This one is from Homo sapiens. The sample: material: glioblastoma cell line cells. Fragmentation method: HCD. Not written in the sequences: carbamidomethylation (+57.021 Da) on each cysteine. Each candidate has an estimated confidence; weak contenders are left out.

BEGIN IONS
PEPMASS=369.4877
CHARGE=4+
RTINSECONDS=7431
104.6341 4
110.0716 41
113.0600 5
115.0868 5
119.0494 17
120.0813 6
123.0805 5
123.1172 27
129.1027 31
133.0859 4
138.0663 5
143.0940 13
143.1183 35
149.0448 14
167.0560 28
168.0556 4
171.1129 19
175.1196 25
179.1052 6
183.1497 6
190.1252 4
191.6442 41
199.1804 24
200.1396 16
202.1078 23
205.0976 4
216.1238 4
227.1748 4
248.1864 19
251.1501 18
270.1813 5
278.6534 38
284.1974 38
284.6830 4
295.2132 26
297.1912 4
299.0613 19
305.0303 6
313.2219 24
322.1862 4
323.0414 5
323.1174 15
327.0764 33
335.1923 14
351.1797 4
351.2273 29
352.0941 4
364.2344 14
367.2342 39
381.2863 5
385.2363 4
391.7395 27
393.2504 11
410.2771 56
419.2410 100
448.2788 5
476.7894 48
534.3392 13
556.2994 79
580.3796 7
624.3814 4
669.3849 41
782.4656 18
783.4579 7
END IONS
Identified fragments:
y1 +R: 175.1196
y2 +F: 322.1862
y3 +P: 419.2410
y4 +H: 556.2994
y4^2+: 278.6534
y5 +L: 669.3849
y5^2+: 335.1923
y6 +L: 782.4656
y6^2+: 391.7395
y7^2+ +L: 448.2788
y8^2+ +G: 476.7894
b2 +AK: 200.1396
b3 +L: 313.2219
b4 +P: 410.2771
b6 +LG: 580.3796
b3-H2O: 295.2132
b4-NH3: 393.2504
internal LG-CO: 143.1183
internal LG: 171.1129
internal LL-CO: 199.1804
internal LL: 227.1748
internal LH: 251.1501
internal LGL: 284.1974
internal LLH: 364.2344
imm. H: 110.0716
imm. F: 120.0813
Top hit: AKLPLGLLLHPFR (firm)
Modified residues: none
Formula: C72H119N19O14
Monoisotopic mass: 1473.9184 Da
Error: +2.2 ppm
From protein: Protein transport protein Sec24B (SEC24B, O95487)
Taxon: Homo sapiens
Residues the ladder does not order: A1-K2